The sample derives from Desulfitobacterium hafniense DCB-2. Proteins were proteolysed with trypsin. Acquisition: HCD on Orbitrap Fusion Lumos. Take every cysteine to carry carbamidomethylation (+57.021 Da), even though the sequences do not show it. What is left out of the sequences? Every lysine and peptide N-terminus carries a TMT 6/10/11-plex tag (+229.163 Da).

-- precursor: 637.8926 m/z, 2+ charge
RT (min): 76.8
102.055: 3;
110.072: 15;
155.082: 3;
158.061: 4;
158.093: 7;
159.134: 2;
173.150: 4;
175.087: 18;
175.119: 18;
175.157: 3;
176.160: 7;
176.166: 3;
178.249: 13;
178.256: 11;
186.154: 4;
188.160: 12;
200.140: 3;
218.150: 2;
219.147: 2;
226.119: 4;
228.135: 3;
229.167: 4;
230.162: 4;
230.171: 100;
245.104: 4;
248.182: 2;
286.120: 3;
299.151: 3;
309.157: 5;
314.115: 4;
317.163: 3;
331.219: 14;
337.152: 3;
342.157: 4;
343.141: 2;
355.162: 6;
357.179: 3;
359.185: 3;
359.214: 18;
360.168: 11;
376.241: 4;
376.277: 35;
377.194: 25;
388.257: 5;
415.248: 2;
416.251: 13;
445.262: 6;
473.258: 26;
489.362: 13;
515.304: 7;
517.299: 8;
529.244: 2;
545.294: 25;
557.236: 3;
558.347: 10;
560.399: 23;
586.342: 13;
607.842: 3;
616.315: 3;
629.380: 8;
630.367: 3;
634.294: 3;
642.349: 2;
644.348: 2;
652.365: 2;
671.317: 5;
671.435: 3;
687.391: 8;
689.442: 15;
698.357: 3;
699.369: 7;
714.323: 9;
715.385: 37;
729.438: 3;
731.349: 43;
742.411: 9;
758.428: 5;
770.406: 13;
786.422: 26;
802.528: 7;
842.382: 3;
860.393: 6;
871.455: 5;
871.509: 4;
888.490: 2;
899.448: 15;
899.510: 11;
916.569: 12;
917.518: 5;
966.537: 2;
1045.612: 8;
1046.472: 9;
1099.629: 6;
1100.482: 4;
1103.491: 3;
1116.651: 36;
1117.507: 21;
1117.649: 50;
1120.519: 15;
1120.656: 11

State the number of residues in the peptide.
7 residues long.

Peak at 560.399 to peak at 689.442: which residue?
Spacing 129.043 -> glutamate (E), residue mass 129.043.

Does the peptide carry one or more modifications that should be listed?
No, none to report.

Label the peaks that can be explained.
102.055 = immonium E, 230.171 = intact tag, 331.219 = a1, 357.179 = int(NLE), 359.214 = b1, 376.277 = y1, 445.262 = a2, 473.258 = b2, 489.362 = y2, 558.347 = a3, 560.399 = y3, 586.342 = b3, 629.380 = parent-NH3(2+), 671.435 = y4-H2O, 687.391 = a4, 689.442 = y4, 698.357 = b4-NH3, 715.385 = b4, 758.428 = a5, 786.422 = b5, 802.528 = y5, 871.509 = a6, 899.510 = b6, 916.569 = y6

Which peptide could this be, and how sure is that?
ENLEAIK
Match confidence: near certain

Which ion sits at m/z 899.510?
The ion b6 gives the peak at m/z 899.510; it corresponds to the first 6 residues (ENLEAI), charge 1+.

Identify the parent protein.
TIGR02680 family protein (DSY0663, Q24ZU0), residues 486 to 492.

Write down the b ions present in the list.
b1, b2, b3, b4, b5 and b6.